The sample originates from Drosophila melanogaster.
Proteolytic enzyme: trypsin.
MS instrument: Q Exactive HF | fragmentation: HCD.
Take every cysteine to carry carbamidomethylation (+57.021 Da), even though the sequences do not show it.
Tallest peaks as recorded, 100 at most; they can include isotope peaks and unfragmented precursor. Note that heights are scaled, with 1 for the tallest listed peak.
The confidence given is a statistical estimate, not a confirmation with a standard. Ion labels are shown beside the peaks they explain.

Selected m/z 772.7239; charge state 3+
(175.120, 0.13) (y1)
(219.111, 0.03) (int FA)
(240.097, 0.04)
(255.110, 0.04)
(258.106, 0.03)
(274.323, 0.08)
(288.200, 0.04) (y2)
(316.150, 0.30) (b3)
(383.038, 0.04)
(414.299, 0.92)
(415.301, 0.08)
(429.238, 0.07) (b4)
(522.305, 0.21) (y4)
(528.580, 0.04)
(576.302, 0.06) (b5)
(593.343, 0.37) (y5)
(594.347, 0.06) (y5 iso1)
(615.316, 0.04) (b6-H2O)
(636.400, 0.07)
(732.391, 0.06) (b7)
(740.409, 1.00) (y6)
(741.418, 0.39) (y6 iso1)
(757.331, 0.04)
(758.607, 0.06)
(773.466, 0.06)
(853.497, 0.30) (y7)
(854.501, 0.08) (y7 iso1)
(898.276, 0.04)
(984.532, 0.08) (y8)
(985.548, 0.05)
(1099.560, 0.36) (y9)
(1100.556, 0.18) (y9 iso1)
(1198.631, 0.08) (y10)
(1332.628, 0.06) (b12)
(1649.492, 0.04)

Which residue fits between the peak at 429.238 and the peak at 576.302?
Measured gap 147.064 versus residue mass 147.068: a match to phenylalanine (F).

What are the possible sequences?
  SDLLFGVEQEVDMIFASFIR (prob. 99%)

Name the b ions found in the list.
b3, b4, b5, b7 and b12.

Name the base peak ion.
The peak at m/z 740.409 is assigned to y6, which represents the last 6 residues (FASFIR), charge 1+.

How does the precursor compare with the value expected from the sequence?
Theoretical m/z = 772.7242, thus error = -0.4 ppm.